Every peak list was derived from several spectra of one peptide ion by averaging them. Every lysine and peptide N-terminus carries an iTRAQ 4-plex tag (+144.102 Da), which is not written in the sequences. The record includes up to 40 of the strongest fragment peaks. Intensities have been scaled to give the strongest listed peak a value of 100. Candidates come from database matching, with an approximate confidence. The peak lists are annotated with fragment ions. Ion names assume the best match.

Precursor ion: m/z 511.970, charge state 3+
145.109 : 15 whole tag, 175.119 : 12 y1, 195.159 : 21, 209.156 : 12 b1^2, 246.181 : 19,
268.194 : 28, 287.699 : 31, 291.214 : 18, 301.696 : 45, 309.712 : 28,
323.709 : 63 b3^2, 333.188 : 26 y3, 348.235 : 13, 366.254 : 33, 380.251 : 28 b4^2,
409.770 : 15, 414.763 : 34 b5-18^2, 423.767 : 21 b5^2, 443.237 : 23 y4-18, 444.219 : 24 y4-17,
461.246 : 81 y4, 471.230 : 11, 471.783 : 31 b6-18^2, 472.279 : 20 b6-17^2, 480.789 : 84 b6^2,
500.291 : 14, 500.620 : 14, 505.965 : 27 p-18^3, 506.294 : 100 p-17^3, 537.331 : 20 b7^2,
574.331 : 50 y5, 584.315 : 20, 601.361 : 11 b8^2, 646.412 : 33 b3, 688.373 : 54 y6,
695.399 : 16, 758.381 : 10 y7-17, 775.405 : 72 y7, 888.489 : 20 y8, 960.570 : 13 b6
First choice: KTQLSNIQASR - 99%
Modified residues: only the fixed ones; Chemical formula: C59[13C]6H116N20[15N]2O20; Monoisotopic mass: 1532.8878 Da

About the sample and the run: Derived from Plasmodium falciparum. How were the ions fragmented? By HCD.